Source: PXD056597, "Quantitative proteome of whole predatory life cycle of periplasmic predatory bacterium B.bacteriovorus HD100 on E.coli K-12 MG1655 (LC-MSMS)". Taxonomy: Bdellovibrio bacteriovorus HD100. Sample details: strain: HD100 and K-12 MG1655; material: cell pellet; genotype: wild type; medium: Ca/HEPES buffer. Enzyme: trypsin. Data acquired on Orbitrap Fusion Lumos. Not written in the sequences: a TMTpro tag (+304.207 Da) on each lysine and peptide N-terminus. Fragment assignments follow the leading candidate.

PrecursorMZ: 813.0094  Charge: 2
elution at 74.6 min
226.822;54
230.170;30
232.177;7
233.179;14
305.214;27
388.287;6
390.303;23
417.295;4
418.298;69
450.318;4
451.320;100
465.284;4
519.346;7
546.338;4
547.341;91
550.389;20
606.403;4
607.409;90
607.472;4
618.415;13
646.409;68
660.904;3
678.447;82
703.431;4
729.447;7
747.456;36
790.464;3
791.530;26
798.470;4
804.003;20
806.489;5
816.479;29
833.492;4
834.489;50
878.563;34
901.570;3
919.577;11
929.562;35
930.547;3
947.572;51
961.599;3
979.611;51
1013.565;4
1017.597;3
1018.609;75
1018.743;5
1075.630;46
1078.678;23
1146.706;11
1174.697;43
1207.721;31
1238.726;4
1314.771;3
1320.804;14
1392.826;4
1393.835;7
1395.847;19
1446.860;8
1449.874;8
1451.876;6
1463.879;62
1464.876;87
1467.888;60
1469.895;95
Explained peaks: y1 +K (451.320), y2 +V (550.389), y3 +G (607.409), y4 +A (678.447), y5 +L (791.530), y6 +S (878.563), y7 +T (979.611), y8 +V (1078.678), y9 +E (1207.721), b1 +L (418.298), b2 +E (547.341), b3 +V (646.409), b4 +T (747.456), b5 +S (834.489), b6 +L (947.572), b7 +A (1018.609), b8 +G (1075.630), b9 +V (1174.697), y7-H2O (961.599), b4-H2O (729.447), b5-H2O (816.479), b6-H2O (929.562), a1 (390.303), a2 (519.346), a3 (618.415), a5 (806.489), a6 (919.577), a9 (1146.706), parent-H2O^2 (804.003), tag ion (305.214)
Rank 1: LEVTSLAGVK (0.99)
Modifications: only the fixed ones; Elemental formula: C61[13C]14H131N13[15N]4O21; Calculated mass: 1624.0057 Da; Mass error: -0.9 ppm; Explained intensity: 68%; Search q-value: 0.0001; Protein: Putative hemagglutinin/hemolysin-related protein (Bd0209, Q6MR86); Position in protein: 116-125; Species: Bdellovibrio bacteriovorus; Measured neutral mass: 1624.004 Da; Residues whose order the peaks leave open: none